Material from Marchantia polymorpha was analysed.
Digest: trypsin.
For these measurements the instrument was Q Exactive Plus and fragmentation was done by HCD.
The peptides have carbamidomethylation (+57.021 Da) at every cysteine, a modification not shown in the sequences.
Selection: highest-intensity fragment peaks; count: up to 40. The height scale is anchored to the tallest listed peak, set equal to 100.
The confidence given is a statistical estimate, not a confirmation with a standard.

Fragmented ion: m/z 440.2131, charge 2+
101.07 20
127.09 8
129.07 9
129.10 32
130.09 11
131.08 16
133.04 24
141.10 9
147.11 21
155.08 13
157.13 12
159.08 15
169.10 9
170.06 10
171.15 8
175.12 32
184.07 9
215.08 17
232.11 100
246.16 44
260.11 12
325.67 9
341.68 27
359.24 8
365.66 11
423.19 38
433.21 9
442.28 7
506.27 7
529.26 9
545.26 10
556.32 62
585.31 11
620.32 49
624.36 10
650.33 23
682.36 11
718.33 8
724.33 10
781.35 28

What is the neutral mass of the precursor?
Result 878.412 Da; calc: (m/z − 1.00728) × 2.

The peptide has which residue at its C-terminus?
The residue is arginine (R).

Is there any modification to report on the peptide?
Yes. What should be reported: oxidation on M4.

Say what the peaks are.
{"133.04": "a1", "175.12": "y1", "232.11": "a2", "246.16": "y2", "260.11": "b2", "359.24": "y3", "442.28": "y4-CH4SO", "506.27": "y4", "556.32": "y5-CH4SO", "620.32": "y5"}

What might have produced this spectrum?
- CVNM[Oxidation]IAR [99%]